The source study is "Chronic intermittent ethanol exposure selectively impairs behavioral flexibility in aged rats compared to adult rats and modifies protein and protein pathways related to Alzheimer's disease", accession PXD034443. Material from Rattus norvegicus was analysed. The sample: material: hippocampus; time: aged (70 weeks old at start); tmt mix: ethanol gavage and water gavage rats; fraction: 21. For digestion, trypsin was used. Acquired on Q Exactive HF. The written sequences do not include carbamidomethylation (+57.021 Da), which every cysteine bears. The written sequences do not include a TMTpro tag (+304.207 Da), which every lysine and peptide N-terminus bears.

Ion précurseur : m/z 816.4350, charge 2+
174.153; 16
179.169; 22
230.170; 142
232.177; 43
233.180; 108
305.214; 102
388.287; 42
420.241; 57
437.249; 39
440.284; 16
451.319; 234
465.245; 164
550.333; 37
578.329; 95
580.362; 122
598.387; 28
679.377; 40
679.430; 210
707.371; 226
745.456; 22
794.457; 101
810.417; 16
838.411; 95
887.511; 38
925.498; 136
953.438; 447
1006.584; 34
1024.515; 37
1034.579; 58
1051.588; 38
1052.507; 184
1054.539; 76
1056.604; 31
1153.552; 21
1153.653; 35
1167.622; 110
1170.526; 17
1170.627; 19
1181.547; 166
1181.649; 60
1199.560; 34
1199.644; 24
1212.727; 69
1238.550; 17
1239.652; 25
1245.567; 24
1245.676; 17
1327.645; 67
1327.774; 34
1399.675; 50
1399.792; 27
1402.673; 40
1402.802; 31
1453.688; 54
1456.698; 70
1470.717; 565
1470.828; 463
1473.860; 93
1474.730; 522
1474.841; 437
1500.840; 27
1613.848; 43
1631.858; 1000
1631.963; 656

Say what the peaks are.
tag ion 305.214
a1 437.249
y1 451.319
b1 465.245
a2 550.333
b2 578.329
y2 580.362
a3 679.377
y3 679.430
b3 707.371
y4 794.457
a4 810.417
b4 838.411
y5 925.498
b5 953.438
a6 1024.515
b6 1052.507
y6 1054.539
a7 1153.552
y7 1167.622
b7 1181.547
p 1631.858

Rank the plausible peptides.
CLEMDVEK
Estimated probability: 99%
Alternatives: none in contention

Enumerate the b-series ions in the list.
b1, b2, b3, b4, b5, b6 and b7.

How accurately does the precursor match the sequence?
We calculate m/z 816.4351, so the error is -0.1 ppm.

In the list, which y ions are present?
y1, y2, y3, y4, y5, y6 and y7.

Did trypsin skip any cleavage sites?
No missed sites.